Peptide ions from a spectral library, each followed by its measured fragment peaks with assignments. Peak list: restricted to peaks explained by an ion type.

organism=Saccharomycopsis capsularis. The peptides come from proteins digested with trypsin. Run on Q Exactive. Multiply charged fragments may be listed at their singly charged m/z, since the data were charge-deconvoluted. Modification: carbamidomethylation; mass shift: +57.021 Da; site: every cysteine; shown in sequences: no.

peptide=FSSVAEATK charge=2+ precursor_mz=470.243
102.056 ... 11 "imm E"
120.081 ... 1000 "imm F"
129.102 ... 79 "y1-H2O"
130.087 ... 28 "y1-NH3"
147.113 ... 43 "y1"
159.113 ... 47 "SV-CO internal"
171.113 ... 12 "VA internal"
187.108 ... 43 "SV internal"
201.087 ... 46 "AE internal"
207.112 ... 247 "a2"
217.096 ... 60 "b2-H2O"
230.149 ... 12 "y2-H2O"
235.107 ... 59 "b2"
240.135 ... 13 "SVA-H2O internal"
248.160 ... 70 "y2"
256.130 ... 40 "SSV-H2O internal"
258.146 ... 19 "SVA internal"
272.124 ... 45 "AEA internal"
274.141 ... 13 "SSV internal"
304.129 ... 43 "b3-H2O"
319.197 ... 91 "y3"
430.228 ... 11 "y4-H2O"
448.241 ... 43 "y4"
519.275 ... 184 "y5"
618.341 ... 52 "y6"
705.376 ... 177 "y7"
792.408 ... 94 "y8"
Probability: 0.99

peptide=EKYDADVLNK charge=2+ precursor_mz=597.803
102.055 ... 15 "a1"
129.102 ... 1000 "y1-H2O"
130.086 ... 80 "y1-NH3"
136.075 ... 86 "imm Y"
147.112 ... 102 "y1"
187.070 ... 17 "DA internal"
215.103 ... 18 "DV internal"
228.133 ... 33 "LN internal"
240.133 ... 336 "b2-H2O"
243.145 ... 16 "y2-H2O"
244.128 ... 80 "y2-NH3"
258.144 ... 45 "b2"
261.154 ... 219 "y2"
279.096 ... 35 "YD internal"
286.138 ... 28 "ADV internal"
302.096 ... 66 "DAD internal"
374.238 ... 115 "y3"
401.165 ... 67 "DADV internal"
403.194 ... 43 "b3-H2O"
421.204 ... 48 "b3"
465.158 ... 65 "YDAD internal"
473.305 ... 71 "y4"
518.225 ... 35 "b4-H2O"
519.210 ... 14 "b4-NH3"
536.231 ... 27 "b4"
588.332 ... 35 "y5"
588.795 ... 49 "parent-H2O^2+"
589.283 ... 16 "parent-NH3^2+"
659.368 ... 87 "y6"
704.288 ... 28 "b6-H2O"
774.395 ... 94 "y7"
937.456 ... 206 "y8"
1065.551 ... 37 "y9"
Probability: 0.99

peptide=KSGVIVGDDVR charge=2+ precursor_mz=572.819
101.108 ... 25 "a1"
157.109 ... 14 "y1-H2O"
158.092 ... 34 "y1-NH3"
175.119 ... 170 "y1"
185.164 ... 41 "VI-CO internal"
198.123 ... 27 "b2-H2O"
199.108 ... 29 "b2-NH3"
213.160 ... 30 "VI internal"
216.134 ... 54 "b2"
226.119 ... 16 "SGV-H2O internal"
244.129 ... 80 "SGV internal"
256.128 ... 23 "b3-NH3"
257.161 ... 37 "y2-NH3"
270.181 ... 25 "GVI internal"
272.124 ... 30 "VGD internal"
274.187 ... 1000 "y2"
288.082 ... 13 "GDD internal"
344.229 ... 77 "a4"
354.213 ... 17 "b4-H2O"
355.196 ... 13 "b4-NH3"
357.214 ... 43 "SGVI internal"
372.224 ... 53 "b4"
385.207 ... 17 "IVGD internal"
387.150 ... 28 "VGDD internal"
389.214 ... 84 "y3"
457.312 ... 48 "a5"
485.306 ... 39 "b5"
556.384 ... 18 "a6"
561.262 ... 134 "y5"
584.374 ... 23 "b6"
660.329 ... 199 "y6"
773.412 ... 280 "y7"
871.452 ... 78 "b9"
929.503 ... 181 "y9"
1016.532 ... 344 "y10"
1144.628 ... 196 "parent"
Probability: 0.99

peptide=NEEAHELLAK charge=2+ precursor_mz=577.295
102.055 ... 342 "imm E"
110.071 ... 399 "imm H"
129.102 ... 804 "y1-H2O"
130.086 ... 442 "y1-NH3"
147.112 ... 562 "y1"
200.139 ... 79 "y2-H2O"
201.123 ... 141 "y2-NH3"
216.098 ... 307 "a2"
218.151 ... 90 "y2"
226.081 ... 184 "b2-H2O"
244.092 ... 340 "b2"
331.231 ... 83 "y3"
338.143 ... 61 "EAH internal"
355.711 ... 94 "y6^2+"
467.185 ... 50 "EEAH internal"
511.267 ... 131 "y9-H2O^2+"
568.771 ... 132 "parent-NH3^2+"
573.355 ... 106 "y5"
710.267 ... 127 "b6"
710.412 ... 174 "y6"
781.446 ... 165 "y7"
823.347 ... 120 "b7"
910.484 ... 103 "y8"
936.424 ... 83 "b8"
1153.573 ... 1000 "parent"
Probability: 0.99

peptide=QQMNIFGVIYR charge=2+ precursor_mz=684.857
101.071 ... 83 "a1"
104.053 ... 217 "imm M"
120.080 ... 171 "imm F"
136.075 ... 110 "imm Y"
158.093 ... 71 "y1-NH3"
175.118 ... 285 "y1"
239.113 ... 379 "b2-H2O"
240.096 ... 387 "b2-NH3"
246.089 ... 312 "MN internal"
257.123 ... 157 "b2"
304.163 ... 60 "FGV internal"
321.154 ... 79 "y2-NH3"
338.181 ... 113 "y2"
371.136 ... 122 "b3-NH3"
451.264 ... 245 "y3"
484.196 ... 131 "b4-H2O"
485.180 ... 130 "b4-NH3"
598.263 ... 158 "b5-NH3"
607.353 ... 560 "y5"
754.420 ... 1000 "y6"
867.502 ... 203 "y7"
981.548 ... 200 "y8"
1112.579 ... 366 "y9"
Probability: 0.99